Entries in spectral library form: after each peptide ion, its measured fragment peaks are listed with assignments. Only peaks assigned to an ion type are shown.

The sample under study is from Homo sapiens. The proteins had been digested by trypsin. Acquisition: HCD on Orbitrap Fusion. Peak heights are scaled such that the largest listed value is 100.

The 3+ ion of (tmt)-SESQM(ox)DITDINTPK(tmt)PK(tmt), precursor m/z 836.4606
1) (230.170,16.6) whole tag
2) (317.202,2.5) b1
3) (376.275,6.9) y1
4) (446.244,3.7) b2
5) (464.323,13.6) y4^2
6) (473.328,14.4) y2
7) (514.846,6.5) y5^2
8) (571.870,5.1) y6^2
9) (628.411,15.7) y7^2
10) (633.339,2.7) a4
11) (661.337,5.0) b4
12) (792.991,4.1) y10^2
13) (815.127,100.0) parent-CH4SO^3
14) (830.456,8.6) parent-H2O^3
15) (850.505,2.5) y11^2
16) (859.402,8.2) b6-CH4SO
17) (923.397,8.9) b6
18) (927.639,21.5) y4
19) (1028.687,3.7) y5
20) (1036.487,4.0) b7
21) (1142.732,6.8) y6
22) (1188.561,10.3) b9-CH4SO
23) (1252.555,8.7) b9
24) (1415.680,3.0) b11-CH4SO
Conf.: firm

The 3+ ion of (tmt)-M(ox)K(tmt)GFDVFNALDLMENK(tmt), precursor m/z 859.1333
1) (120.081,27.0) imm F
2) (230.170,95.9) whole tag
3) (376.275,63.6) y1
4) (490.318,72.8) y2
5) (527.294,85.5) b5^2
6) (576.829,17.8) b6^2
7) (619.362,91.4) y3
8) (650.360,28.5) b7^2
9) (707.383,67.4) b8^2
10) (742.904,49.3) b9^2
11) (743.405,57.0) b9^2 iso1
12) (750.403,100.0) y4
13) (799.441,12.3) b10^2
14) (799.942,23.0) b10^2 iso1
15) (837.804,43.2) parent-CH4SO^3
16) (838.136,92.2) parent-CH4SO^3 iso1
17) (856.958,67.0) b11^2
18) (857.460,84.0) b11^2 iso1
19) (863.488,68.2) y5
20) (978.513,91.9) y6
21) (1091.596,47.1) y7
22) (1162.634,29.7) y8
Conf.: firm

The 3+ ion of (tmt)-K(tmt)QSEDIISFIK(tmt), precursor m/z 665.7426
1) (120.081,2.3) imm F
2) (230.170,12.8) whole tag
3) (294.218,2.1) b1^2
4) (358.247,2.6) b2^2
5) (376.276,26.6) y1
6) (401.762,2.5) b3^2
7) (466.285,6.3) b4^2
8) (489.360,17.7) y2
9) (523.798,100.0) b5^2
10) (580.341,40.7) b6^2
11) (636.430,17.1) y3
12) (636.883,26.2) b7^2
13) (659.739,5.3) parent-H2O^3
14) (671.392,12.4) b8-H2O^2
15) (680.398,16.1) b8^2
16) (723.461,47.2) y4
17) (744.929,6.2) b9-H2O^2
18) (753.934,5.1) b9^2
19) (810.474,3.7) b10^2
20) (836.546,17.8) y5
21) (949.630,12.9) y6
22) (1046.589,7.5) b5
23) (1064.655,3.5) y7
24) (1159.675,5.0) b6
25) (1272.760,2.5) b7
Conf.: firm

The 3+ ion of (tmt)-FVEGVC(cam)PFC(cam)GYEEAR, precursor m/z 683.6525
1) (120.081,5.1) imm F
2) (133.043,46.4) imm C(cam)
3) (136.075,2.5) imm Y
4) (158.092,2.2) y1-NH3
5) (175.119,8.2) y1
6) (217.134,20.9) int. PF-CO
7) (218.058,2.3) int. C(cam)G
8) (230.170,10.7) whole tag
9) (245.129,7.7) int. PF
10) (246.156,14.3) y2
11) (258.090,2.1) int. C(cam)P
12) (349.242,2.7) a1
13) (375.197,4.7) y3
14) (377.238,9.3) b1
15) (381.122,2.6) int. C(cam)GY
16) (405.159,9.0) int. C(cam)PF
17) (448.310,2.6) a2
18) (476.307,13.7) b2
19) (504.241,6.3) y4
20) (564.743,8.7) y9^2
21) (577.353,2.3) a3
22) (605.349,19.1) b3
23) (635.750,2.9) y10-H2O^2
24) (644.361,2.2) b4-H2O
25) (644.759,2.7) y10^2
26) (662.372,100.0) b4
27) (667.305,9.7) y5
28) (724.327,45.8) y6
29) (733.445,34.5) a5
30) (761.440,84.0) b5
31) (867.332,5.7) y7-NH3
32) (884.357,53.2) y7
33) (893.478,14.6) a6
34) (921.470,38.0) b6
35) (1031.424,25.7) y8
36) (1110.465,2.3) y9-H2O
37) (1111.458,3.0) y9-NH3
38) (1128.478,91.7) y9
39) (1288.500,6.2) y10
Conf.: firm

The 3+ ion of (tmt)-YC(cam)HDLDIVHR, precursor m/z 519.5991
1) (110.071,36.0) imm H
2) (175.119,20.8) y1
3) (201.123,4.3) int. DL-CO
4) (229.118,1.9) int. DL
5) (230.170,6.1) whole tag
6) (253.093,4.0) int. HD
7) (295.151,5.0) y2-NH3
8) (312.178,11.4) y2
9) (345.665,19.1) b3^2
10) (365.238,2.0) a1
11) (393.234,7.9) b1
12) (394.220,1.7) y3-NH3
13) (403.179,100.0) b4^2
14) (411.246,21.0) y3
15) (459.721,6.7) b5^2
16) (508.227,3.4) b6-H2O^2
17) (513.595,5.2) parent-H2O^3
18) (517.234,44.7) b6^2
19) (524.330,29.8) y4
20) (525.269,6.7) a2
21) (553.264,33.9) b2
22) (573.778,5.4) b7^2
23) (622.331,2.9) y5-NH3
24) (639.357,48.3) y5
25) (662.326,2.3) a3
26) (690.323,5.4) b3
27) (752.442,34.4) y6
28) (805.352,9.8) b4
29) (849.454,2.1) y7-H2O
30) (850.445,3.0) y7-NH3
31) (867.469,30.0) y7
32) (1033.459,5.3) b6
33) (1146.536,2.4) b7
34) (1245.615,2.4) b8
Conf.: firm